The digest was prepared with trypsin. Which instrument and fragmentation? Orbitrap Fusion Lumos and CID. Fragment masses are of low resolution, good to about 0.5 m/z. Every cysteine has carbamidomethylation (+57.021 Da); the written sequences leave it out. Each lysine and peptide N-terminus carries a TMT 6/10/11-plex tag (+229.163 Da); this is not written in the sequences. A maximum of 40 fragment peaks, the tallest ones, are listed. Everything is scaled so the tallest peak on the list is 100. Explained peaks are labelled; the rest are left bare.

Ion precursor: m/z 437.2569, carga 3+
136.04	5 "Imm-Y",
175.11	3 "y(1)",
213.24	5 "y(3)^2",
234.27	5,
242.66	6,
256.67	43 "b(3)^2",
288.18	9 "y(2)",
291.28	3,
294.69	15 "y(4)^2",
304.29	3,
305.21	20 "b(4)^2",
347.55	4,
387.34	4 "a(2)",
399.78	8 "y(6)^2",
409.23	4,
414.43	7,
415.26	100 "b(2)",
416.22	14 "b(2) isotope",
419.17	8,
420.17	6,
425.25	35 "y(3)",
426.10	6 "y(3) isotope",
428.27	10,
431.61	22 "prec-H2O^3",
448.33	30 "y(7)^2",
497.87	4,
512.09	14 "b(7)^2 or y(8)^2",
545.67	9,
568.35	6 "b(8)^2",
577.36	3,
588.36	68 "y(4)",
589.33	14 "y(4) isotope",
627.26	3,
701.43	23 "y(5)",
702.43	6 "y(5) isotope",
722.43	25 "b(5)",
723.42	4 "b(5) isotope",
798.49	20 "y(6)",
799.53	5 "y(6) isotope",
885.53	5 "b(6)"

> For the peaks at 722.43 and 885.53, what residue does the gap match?
The separation is 163.10, consistent with tyrosine (Y) at residue mass 163.06.

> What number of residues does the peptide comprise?
Number of residues: 9.

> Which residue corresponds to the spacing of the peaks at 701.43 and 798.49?
Observed 97.06, residue mass 97.05, matched to proline (P).

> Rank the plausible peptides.
GQPPLYHLR
ID confidence: near certain